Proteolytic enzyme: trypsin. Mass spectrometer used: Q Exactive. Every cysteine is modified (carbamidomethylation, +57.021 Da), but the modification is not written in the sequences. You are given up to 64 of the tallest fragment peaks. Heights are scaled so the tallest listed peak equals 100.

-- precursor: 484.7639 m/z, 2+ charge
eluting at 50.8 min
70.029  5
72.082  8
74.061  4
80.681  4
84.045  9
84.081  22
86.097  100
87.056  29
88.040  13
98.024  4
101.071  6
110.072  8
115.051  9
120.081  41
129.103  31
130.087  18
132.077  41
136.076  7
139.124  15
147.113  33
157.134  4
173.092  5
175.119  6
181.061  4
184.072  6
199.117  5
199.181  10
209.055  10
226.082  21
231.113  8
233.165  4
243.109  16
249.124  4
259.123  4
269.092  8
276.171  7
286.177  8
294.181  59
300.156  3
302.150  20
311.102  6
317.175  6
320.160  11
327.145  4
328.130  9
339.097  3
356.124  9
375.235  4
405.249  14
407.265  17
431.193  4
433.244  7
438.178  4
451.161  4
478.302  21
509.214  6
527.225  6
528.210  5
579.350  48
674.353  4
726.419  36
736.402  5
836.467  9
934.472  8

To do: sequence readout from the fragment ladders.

The precursor has m/z 484.7639 and charge 2+, which gives a neutral mass of 967.513 Da.

y series, C-terminal end first, starting from the mass of water plus a proton (19.018):
y1 147.113: +128.095 = K
y2 294.181: +147.068 = F
y3 407.265: +113.084 = L/I
y4 478.302: +71.037 = A
y5 579.350: +101.048 = T
y6 726.419: +147.069 = F
From the last y ion to the whole peptide (MH+): 242.10 = possibly N + Q

Putting the steps together: {242.10}FTALFK. This is not a full sequence. Mass does not tell L from I, so L stands for either.

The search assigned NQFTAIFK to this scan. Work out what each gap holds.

242.10 = NQ (calculated 242.102)
Total: 967.513 Da calculated, 967.513 Da from the precursor.

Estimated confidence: near certain
Marked peaks: immonium T = 74.06, immonium Q-NH3 = 84.05, immonium K-NH3 = 84.08, immonium L/I = 86.10, a1 = 87.06, immonium Q = 101.07, immonium F = 120.08, y1-H2O = 129.10, y1-NH3 = 130.09, y1 = 147.11, int(TA) = 173.09, b2-NH3 = 226.08, int(FT-H2O) = 231.11, b2 = 243.11, int(FT) = 249.12, y2-H2O = 276.17, int(TAI) = 286.18, y2 = 294.18, int(FTA-H2O) = 302.15, int(FTA) = 320.16, y3 = 407.27, int(FTAI) = 433.24, y4 = 478.30, y5 = 579.35, y6 = 726.42, y7-H2O = 836.47